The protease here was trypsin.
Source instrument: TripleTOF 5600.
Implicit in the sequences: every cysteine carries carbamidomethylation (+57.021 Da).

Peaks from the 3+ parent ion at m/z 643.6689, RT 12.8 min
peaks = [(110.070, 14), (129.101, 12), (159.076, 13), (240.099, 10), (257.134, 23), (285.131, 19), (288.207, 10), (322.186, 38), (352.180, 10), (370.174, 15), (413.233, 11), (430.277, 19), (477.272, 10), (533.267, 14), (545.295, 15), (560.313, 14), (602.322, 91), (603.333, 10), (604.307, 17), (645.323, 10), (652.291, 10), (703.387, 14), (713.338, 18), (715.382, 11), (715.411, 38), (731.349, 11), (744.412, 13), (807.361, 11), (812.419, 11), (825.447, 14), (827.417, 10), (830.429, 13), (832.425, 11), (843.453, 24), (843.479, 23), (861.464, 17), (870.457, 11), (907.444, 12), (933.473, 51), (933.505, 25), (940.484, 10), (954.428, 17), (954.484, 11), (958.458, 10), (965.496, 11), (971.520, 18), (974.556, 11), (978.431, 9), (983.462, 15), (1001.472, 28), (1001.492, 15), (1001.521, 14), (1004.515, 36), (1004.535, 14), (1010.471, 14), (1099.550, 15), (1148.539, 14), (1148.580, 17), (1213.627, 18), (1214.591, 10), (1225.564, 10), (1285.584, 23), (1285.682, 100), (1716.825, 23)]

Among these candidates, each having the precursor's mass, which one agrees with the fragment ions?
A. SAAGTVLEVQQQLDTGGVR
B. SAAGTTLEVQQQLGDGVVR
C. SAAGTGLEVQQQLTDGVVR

B.

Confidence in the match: high
Peak identities: 159.076 b2, 370.174 b5-H2O, 413.233 y8-H2O^2, 430.277 y4, 545.295 y5, 602.322 b7, 713.338 b8-H2O, 715.411 y7, 731.349 b8, 812.419 b9-H2O, 825.447 y8-H2O, 830.429 b9, 843.479 y8, 940.484 b10-H2O, 954.484 y9-NH3, 971.520 y9, 1214.591 b12